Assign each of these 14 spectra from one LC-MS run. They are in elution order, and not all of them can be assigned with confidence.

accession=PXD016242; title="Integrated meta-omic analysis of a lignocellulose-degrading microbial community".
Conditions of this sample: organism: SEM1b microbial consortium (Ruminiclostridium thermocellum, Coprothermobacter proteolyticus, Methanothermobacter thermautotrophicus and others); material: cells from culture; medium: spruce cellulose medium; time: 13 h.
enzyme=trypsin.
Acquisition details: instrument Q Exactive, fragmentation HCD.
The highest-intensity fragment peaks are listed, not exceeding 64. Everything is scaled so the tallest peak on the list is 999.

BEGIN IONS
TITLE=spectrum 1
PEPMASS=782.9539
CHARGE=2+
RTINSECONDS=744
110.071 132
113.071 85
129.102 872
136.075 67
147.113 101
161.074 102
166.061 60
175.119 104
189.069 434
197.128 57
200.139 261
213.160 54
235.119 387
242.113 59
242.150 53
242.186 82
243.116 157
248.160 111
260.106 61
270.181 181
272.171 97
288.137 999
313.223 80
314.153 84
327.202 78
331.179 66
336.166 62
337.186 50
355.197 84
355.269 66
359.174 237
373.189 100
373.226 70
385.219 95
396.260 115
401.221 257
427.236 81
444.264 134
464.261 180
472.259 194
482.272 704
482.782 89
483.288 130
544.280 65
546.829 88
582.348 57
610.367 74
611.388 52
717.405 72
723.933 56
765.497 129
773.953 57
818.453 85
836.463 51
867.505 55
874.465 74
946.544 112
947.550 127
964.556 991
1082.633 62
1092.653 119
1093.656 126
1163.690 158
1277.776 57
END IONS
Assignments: 288.137 = b3 | 964.556 = y9 | 129.102 = y1-H2O | 482.272 = y4 | 189.069 = b2 | 235.119 = internal PH | 200.139 = internal AK | 401.221 = b4 | 472.259 = b5 | 464.261 = y4-H2O | 1163.690 = y11 | 444.264 = a5 | 110.071 = immonium H | 483.288 = internal PGSIK | 947.550 = y9-H2O 13C | 1093.656 = y10 13C | 1092.653 = y10 | 946.544 = y9-H2O | 248.160 = y2 | 161.074 = a2 | 147.113 = y1 | 385.219 = y3 | 482.782 = y9++ | 546.829 = y10++ | 355.197 = internal PGSI | 242.186 = internal IK | 313.223 = internal LAK | 610.367 = y5 | 373.226 = a4 | 336.166 = internal PHT | 1082.633 = b11 | 242.113 = internal PGS | 582.348 = y11++ | 867.505 = y8 | 213.160 = internal VL
Match: GMVLAKPGSIKPHTK with an M+1 precursor (99%)

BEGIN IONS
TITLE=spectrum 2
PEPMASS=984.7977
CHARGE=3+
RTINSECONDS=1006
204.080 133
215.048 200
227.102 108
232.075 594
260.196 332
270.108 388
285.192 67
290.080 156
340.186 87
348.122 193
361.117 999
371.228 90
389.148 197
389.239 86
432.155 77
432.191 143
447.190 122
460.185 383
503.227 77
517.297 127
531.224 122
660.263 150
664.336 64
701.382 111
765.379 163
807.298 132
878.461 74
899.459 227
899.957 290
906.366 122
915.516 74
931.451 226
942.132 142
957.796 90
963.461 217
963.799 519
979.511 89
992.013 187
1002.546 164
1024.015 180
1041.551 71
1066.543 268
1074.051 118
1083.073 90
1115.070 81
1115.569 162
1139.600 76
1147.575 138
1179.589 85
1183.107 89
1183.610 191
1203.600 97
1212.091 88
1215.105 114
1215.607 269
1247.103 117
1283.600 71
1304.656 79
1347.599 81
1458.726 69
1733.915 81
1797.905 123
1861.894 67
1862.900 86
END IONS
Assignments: 361.117 = b3 | 232.075 = b2 | 963.799 = parent-CH4SO+++ 13C | 460.185 = b4 | 260.196 = y2 | 1215.607 = y23-CH4SO++ 13C | 931.451 = y17++ | 963.461 = parent-CH4SO+++ | 389.148 = internal C(cam)EV | 348.122 = internal AEM(ox) | 1024.015 = y19++ | 660.263 = b6 | 432.191 = a4 | 204.080 = a2 | 807.298 = b7 | 517.297 = y5 | 531.224 = b5 | 906.366 = b8 | 447.190 = internal VAEM(ox) | 1247.103 = y23++ | 1215.105 = y23-CH4SO++ | 371.228 = y3-H2O | 340.186 = internal PEI | 389.239 = y3 | 1862.900 = y17 13C | 503.227 = a5 | 1861.894 = y17 | 285.192 = internal VGK
Match: AC(cam)EVAEM(ox)VGKPEIAM(diox)THSTITMGAELK (20%) or AC(cam)EVAEM(ox)VGKPEIAMTHSTITM(diox)GAELK (20%)
The doubt is over which residue is modified.

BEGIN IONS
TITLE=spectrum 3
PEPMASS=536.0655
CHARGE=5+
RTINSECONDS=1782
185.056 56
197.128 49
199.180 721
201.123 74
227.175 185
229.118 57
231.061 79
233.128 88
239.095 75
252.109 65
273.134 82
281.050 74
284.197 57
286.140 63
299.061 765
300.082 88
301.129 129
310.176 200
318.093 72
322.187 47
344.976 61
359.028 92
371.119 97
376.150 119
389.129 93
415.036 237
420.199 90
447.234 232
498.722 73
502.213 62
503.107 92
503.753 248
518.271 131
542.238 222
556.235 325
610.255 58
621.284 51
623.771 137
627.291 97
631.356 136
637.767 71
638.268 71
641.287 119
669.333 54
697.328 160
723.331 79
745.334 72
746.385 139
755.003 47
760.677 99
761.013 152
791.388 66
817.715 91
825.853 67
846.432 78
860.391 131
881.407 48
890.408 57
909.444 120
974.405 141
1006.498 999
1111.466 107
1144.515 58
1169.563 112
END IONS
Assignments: 1006.498 = y8 | 199.180 = a2 | 503.753 = y8++ | 447.234 = y3 | 310.176 = y2 | 227.175 = b2 | 697.328 = internal PYDLAH | 761.013 = y19+++ 13C | 746.385 = y6 | 631.356 = y5 | 518.271 = y4 | 909.444 = y7 | 376.150 = internal PYD | 1169.563 = y9 | 760.677 = y19+++ | 389.129 = internal DDSA | 300.082 = internal DDS-H2O | 318.093 = internal DDS | 286.140 = internal GLD | 284.197 = b3 | 322.187 = internal LAH
Match: ILGLDDSALKDN(deam)NHYPYDLAHYK (45%) or ILGLDDSALKDNN(deam)HYPYDLAHYK (45%)
The doubt is over which residue is modified.

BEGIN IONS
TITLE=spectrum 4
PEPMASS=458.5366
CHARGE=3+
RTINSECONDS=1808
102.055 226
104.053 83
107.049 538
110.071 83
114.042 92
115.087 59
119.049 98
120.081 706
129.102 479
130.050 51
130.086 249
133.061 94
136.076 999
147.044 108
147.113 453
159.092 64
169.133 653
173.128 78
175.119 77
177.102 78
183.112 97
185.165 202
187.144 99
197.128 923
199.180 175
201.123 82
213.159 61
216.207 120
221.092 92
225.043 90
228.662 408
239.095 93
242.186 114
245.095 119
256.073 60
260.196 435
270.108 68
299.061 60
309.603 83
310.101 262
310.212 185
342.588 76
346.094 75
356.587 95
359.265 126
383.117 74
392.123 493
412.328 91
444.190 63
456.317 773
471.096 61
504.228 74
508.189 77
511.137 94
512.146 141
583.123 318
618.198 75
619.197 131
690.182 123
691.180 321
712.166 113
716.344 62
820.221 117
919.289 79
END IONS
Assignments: 136.076 = immonium Y | 456.317 = y4 | 120.081 = immonium F | 129.102 = y1-H2O | 147.113 = y1 | 260.196 = y2 | 228.662 = y4++ | 130.086 = y1-NH3 | 102.055 = immonium E | 310.212 = internal PVI | 359.265 = y3 | 242.186 = y2-H2O | 221.092 = b2 | 504.228 = b5-H2O
Match: YGFPGDEVPVIK, carrying an iron(III) ion in place of three protons (+52.911 Da) at an undetermined site (90%)

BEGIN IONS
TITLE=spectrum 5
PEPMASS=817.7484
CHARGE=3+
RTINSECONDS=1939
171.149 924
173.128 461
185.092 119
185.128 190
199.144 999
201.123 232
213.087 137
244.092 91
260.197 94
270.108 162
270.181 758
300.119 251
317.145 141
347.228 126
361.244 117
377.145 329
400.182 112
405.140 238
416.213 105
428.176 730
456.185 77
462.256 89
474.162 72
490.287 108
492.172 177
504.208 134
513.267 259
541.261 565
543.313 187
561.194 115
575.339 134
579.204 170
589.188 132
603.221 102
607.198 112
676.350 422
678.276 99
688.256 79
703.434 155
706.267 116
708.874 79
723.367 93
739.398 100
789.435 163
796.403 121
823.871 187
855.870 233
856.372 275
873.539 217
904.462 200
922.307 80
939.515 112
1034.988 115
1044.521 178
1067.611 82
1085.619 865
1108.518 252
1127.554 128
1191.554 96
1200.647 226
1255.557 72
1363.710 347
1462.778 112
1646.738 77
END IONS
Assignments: 199.144 = b2 | 171.149 = a2 | 1085.619 = y10 | 270.181 = b3 | 1363.710 = y12 | 405.140 = internal SN(-nh3)GY | 1200.647 = y11 | 873.539 = y8 | 543.313 = y10++ | 270.108 = internal PDG | 703.434 = y6 | 575.339 = y5 | 347.228 = y3 | 1034.988 = y19++ | 1462.778 = y13 | 462.256 = y4 | 1067.611 = y10-H2O
Match: VVALSDSN(-nh3)GYVYDPDGIKLDTVK (65%)

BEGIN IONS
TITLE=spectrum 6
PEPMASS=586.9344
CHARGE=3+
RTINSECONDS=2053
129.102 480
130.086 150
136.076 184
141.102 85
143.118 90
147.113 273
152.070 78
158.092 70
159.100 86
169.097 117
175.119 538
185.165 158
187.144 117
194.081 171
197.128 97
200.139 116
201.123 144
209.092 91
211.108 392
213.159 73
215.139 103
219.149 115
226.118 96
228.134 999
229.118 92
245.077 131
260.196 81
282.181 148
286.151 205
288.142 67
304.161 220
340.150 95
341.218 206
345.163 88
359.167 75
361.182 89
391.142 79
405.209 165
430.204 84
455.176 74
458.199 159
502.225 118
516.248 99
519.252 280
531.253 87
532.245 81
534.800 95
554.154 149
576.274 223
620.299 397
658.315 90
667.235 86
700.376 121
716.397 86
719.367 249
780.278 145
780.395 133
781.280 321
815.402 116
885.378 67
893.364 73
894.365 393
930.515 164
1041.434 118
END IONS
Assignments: 228.134 = b2 | 175.119 = y1 | 620.299 = y5 | 211.108 = b2-NH3 | 519.252 = y4 | 719.367 = y6 | 304.161 = y2 | 341.218 = b3 | 286.151 = y2-H2O | 405.209 = y3 | 780.278 = b7 | 502.225 = y4-NH3 | 200.139 = a2 | 893.364 = b8 | 158.092 = y1-NH3
Match: VQLVGDDLFVTNTER and an iron(III) ion in place of three protons (+52.911 Da), position not fixed by the fragments (90%)

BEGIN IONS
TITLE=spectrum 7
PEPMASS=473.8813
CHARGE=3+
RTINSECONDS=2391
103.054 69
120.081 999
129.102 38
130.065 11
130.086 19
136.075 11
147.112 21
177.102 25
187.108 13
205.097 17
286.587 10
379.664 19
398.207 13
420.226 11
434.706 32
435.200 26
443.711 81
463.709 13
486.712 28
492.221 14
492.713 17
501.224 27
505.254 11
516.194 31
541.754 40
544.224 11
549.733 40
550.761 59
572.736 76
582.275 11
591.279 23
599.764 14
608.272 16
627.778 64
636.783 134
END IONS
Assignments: 120.081 = immonium F | 636.783 = y11++ | 627.778 = y11-H2O++ | 550.761 = y9++ | 541.754 = y9-H2O++ | 129.102 = y1-H2O | 501.224 = y8++ | 177.102 = a2 | 147.112 = y1 | 130.086 = y1-NH3 | 205.097 = b2 | 492.713 = y8-NH3++ | 608.272 = y10++ | 492.221 = y8-H2O++ | 599.764 = y10-NH3++ | 420.226 = y3
Match: FGDVDAFPLC(cam)IK with a calcium ion in place of two protons (+37.947 Da); the site is not settled (90%)

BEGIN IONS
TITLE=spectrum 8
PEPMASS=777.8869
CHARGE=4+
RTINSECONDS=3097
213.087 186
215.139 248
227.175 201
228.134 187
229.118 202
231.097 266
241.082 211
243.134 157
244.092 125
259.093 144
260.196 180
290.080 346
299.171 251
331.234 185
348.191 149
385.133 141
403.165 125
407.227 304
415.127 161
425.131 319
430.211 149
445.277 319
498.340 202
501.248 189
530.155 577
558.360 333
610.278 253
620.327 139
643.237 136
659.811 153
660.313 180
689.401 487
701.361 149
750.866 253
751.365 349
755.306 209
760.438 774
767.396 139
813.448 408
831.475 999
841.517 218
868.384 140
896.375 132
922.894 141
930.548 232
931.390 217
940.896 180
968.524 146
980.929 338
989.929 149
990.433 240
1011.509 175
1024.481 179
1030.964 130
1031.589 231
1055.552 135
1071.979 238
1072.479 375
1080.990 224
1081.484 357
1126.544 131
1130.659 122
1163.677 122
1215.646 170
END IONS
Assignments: none
Match: no reliable match

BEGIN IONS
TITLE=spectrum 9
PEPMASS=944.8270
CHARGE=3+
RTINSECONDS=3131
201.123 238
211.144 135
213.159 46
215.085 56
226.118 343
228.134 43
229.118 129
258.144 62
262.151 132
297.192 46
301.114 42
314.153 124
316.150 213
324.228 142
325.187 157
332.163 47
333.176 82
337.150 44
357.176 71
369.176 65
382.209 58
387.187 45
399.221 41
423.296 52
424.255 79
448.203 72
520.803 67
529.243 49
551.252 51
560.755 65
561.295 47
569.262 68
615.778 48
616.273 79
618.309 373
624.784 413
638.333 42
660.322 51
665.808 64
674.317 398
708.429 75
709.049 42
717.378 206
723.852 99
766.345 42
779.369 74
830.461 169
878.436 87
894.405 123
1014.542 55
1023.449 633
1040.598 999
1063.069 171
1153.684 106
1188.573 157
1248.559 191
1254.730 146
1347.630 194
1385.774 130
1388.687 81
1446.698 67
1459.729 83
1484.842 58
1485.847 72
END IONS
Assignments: 1040.598 = y10 | 1023.449 = b9 | 624.784 = b11++ | 674.317 = b12++ | 618.309 = y6 | 226.118 = internal PQ | 201.123 = a2 | 316.150 = y3-NH3 | 717.378 = y7 | 1347.630 = b12 | 1248.559 = b11 | 830.461 = y8 | 325.187 = internal PQV | 1254.730 = y12 | 324.228 = internal LPL | 211.144 = internal LP | 1385.774 = y13 | 229.118 = b2 | 314.153 = internal VMT-H2O | 894.405 = b8 | 1153.684 = y11 | 723.852 = b13++ | 333.176 = y3 | 424.255 = internal PQVV | 616.273 = b11-NH3++ | 1485.847 = y14 13C | 448.203 = y4 | 357.176 = b3 | 520.803 = y10++ | 1446.698 = b13 | 560.755 = b10++ | 665.808 = b12-NH3++ | 258.144 = y2-H2O | 1484.842 = y14 | 423.296 = internal PLLV | 615.778 = b11-H2O++ | 332.163 = internal VMT | 213.159 = internal LV | 228.134 = internal QV | 766.345 = b7
Match: DLQQSHGQEPQVVMTLPLLVGLDGEK with an M+1 precursor (99%)

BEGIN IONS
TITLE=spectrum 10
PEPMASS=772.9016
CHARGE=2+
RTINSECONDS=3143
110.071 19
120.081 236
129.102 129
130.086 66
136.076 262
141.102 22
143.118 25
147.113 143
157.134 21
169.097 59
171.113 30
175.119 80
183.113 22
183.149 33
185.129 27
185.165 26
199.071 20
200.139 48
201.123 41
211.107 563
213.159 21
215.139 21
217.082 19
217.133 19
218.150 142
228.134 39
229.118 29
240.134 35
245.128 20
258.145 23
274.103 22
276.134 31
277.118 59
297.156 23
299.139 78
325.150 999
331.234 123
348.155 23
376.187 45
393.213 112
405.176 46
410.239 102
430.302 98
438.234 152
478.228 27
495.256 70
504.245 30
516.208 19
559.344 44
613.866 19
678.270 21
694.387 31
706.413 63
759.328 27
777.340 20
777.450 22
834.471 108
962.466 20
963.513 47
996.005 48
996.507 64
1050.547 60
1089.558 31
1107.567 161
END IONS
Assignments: 325.150 = b3 | 211.107 = b2 | 120.081 = immonium F | 1107.567 = y11 | 438.234 = b4 | 147.113 = y1 | 218.150 = y2 | 129.102 = y1-H2O | 331.234 = y3 | 834.471 = y8 | 410.239 = a4 | 430.302 = y4 | 495.256 = b5 | 130.086 = y1-NH3 | 706.413 = y6 | 1050.547 = y10 | 277.118 = internal FE | 200.139 = y2-H2O | 963.513 = y9 | 405.176 = internal EGAF | 376.187 = internal FEV | 559.344 = y5 | 201.123 = y2-NH3 | 228.134 = internal NL | 240.134 = internal LGS-H2O | 1089.558 = y11-H2O | 276.134 = internal GAF | 171.113 = internal LG | 229.118 = internal EV | 478.228 = b5-NH3 | 185.129 = internal LA | 185.165 = internal VL-CO | 143.118 = internal LG-CO | 297.156 = a3 | 258.145 = internal LGS | 348.155 = internal AFE | 274.103 = internal GSE | 183.113 = a2 | 777.450 = y7 | 157.134 = internal LA-CO | 213.159 = internal VL | 199.071 = internal SE-H2O | 217.082 = internal SE
Match: LN(-nh3)NLGSEGAFEVLAK (50%) or LNN(-nh3)LGSEGAFEVLAK (20%)
The doubt is over which residue is modified.

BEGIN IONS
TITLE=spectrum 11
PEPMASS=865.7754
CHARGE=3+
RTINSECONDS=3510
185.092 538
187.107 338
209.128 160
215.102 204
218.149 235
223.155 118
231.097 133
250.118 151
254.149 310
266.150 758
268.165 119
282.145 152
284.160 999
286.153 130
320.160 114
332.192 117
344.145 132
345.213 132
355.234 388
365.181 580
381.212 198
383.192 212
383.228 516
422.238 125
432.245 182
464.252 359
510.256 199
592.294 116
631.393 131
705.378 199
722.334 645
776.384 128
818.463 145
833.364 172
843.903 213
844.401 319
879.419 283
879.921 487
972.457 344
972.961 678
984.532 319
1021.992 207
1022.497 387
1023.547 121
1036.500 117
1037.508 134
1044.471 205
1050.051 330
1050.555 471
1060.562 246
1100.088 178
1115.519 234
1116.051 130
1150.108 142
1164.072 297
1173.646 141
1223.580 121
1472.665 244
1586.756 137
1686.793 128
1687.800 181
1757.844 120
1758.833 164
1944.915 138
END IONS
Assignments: 284.160 = internal PSV | 266.150 = internal PSV-H2O | 972.961 = y16++ 13C | 722.334 = y6 | 383.228 = internal PSVV | 879.921 = y15++ 13C | 1022.497 = y17++ 13C | 972.457 = y16++ | 844.401 = y14++ 13C | 879.419 = y15++ | 1472.665 = y12 | 218.149 = y2 | 1115.519 = y9 | 843.903 = y14++ | 1021.992 = y17++ | 1044.471 = y8 | 510.256 = y4 | 381.212 = y3 | 1687.800 = y14 13C | 833.364 = y7-NH3 | 1758.833 = y15 13C | 1686.793 = y14 | 1757.844 = y15 | 268.165 = internal GIP
Match: VGIPSVVWATIDELAH(cam)QPDEYAK (75%)

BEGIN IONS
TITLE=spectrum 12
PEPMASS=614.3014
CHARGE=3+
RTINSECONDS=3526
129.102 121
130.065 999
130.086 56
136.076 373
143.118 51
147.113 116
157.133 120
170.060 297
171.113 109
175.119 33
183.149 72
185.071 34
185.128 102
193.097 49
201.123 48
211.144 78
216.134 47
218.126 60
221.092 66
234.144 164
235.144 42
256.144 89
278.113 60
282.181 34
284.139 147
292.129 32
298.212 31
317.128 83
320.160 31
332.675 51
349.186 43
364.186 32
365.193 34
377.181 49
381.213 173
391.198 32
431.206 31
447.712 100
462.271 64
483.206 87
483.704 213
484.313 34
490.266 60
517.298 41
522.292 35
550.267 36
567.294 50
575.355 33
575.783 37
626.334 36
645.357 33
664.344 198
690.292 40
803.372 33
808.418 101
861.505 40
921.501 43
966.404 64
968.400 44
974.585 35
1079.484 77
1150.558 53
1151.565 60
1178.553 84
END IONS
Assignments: 234.144 = y2 | 129.102 = y1-H2O | 157.133 = a2 | 147.113 = y1 | 185.128 = b2 | 256.144 = b5-H2O++ | 1178.553 = b10 | 1079.484 = b9 | 1151.565 = y10 | 130.086 = y1-NH3 | 1150.558 = a10 | 201.123 = y4-NH3++ | 216.134 = y2-H2O | 803.372 = b7
Match: LADKTC(cam)NEFVN(deam)ELASK with an M+1 precursor (50%) or LADKTC(cam)NEFVNELASK with an M+2 precursor (30%)
A deamidated peptide is hard to tell from a heavier isotope of the unmodified one.

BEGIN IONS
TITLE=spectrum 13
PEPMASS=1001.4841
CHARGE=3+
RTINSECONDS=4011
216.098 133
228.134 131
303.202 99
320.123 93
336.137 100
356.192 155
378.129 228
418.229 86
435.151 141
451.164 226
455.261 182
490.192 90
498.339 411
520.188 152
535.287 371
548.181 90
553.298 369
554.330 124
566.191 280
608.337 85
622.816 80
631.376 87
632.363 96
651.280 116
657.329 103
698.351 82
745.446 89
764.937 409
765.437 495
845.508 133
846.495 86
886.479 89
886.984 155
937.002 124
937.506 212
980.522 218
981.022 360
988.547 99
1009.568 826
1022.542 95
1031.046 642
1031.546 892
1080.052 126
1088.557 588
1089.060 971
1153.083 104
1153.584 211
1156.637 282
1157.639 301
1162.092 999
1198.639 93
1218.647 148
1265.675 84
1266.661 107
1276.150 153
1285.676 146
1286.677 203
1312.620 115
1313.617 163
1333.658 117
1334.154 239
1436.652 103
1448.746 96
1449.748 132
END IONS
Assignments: 1162.092 = y21++ | 1089.060 = y20++ 13C | 1031.546 = y19++ 13C | 1031.046 = y19++ | 1088.557 = y20++ | 765.437 = y13++ 13C | 764.937 = y13++ | 981.022 = y18++ 13C | 566.191 = b5 | 1334.154 = y24++ 13C | 378.129 = internal FDD | 451.164 = b4 | 980.522 = y18++ | 937.506 = y17++ 13C | 1153.584 = y21-NH3++ | 886.984 = y16++ 13C | 1276.150 = y23++ | 435.151 = internal GFDD | 1080.052 = y20-NH3++ | 937.002 = y17++ | 1333.658 = y24++ | 1153.083 = y21-H2O++ | 336.137 = b3 | 320.123 = internal GFD | 1198.639 = y10-NH3 | 548.181 = b5-H2O | 886.479 = y16++ | 608.337 = y10++
Match: MGFDDIFDTSTGADLTVLEESAELLRR with an M+1 precursor (90%)

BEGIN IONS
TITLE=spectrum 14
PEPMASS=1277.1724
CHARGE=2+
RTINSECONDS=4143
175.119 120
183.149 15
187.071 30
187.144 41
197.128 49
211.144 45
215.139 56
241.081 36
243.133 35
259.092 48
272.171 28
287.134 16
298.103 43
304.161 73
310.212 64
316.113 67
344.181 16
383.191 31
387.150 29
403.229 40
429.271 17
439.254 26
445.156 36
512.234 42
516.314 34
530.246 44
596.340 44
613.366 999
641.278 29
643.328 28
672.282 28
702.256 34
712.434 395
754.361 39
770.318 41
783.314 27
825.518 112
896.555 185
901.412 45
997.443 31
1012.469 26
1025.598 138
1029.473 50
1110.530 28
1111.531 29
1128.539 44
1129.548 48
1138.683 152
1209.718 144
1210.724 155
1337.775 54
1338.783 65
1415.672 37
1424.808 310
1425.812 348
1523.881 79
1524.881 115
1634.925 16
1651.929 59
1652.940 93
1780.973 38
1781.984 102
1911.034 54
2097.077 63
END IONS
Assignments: 613.366 = y5 | 712.434 = y6 | 1425.812 = y13 13C | 1424.808 = y13 | 896.555 = y8 | 1210.724 = y11 13C | 1138.683 = y10 | 1209.718 = y11 | 1025.598 = y9 | 175.119 = y1 | 1524.881 = y14 13C | 825.518 = y7 | 1781.984 = y16 13C | 1652.940 = y15 13C | 1523.881 = y14 | 304.161 = y2 | 316.113 = internal EGE | 1338.783 = y12 13C | 310.212 = b3-H2O | 1651.929 = y15 | 215.139 = b2 | 1337.775 = y12 | 1029.473 = b9 | 197.128 = b2-H2O | 1129.548 = b10 13C | 259.092 = internal EE | 211.144 = internal PL | 901.412 = b8 | 596.340 = y5-NH3 | 1128.539 = b10 | 298.103 = internal EGE-H2O | 187.144 = a2 | 403.229 = y3 | 754.361 = b7-H2O | 1780.973 = y16 | 445.156 = internal EGEE | 241.081 = internal EE-H2O | 243.133 = internal IE | 516.314 = y4 | 187.071 = internal EG | 387.150 = internal EEQ | 1111.531 = b10-H2O 13C | 1110.530 = b10-H2O | 643.328 = b6 | 439.254 = b4-H2O | 287.134 = y2-NH3 | 344.181 = internal TIE | 183.149 = internal PL-CO
Match: ITIEGEEEQVSQALEAIVPLVER with an M+1 precursor (80%) or ITIEGEEEQVSQ(deam)ALEAIVPLVER (10%)
A deamidated peptide is hard to tell from a heavier isotope of the unmodified one.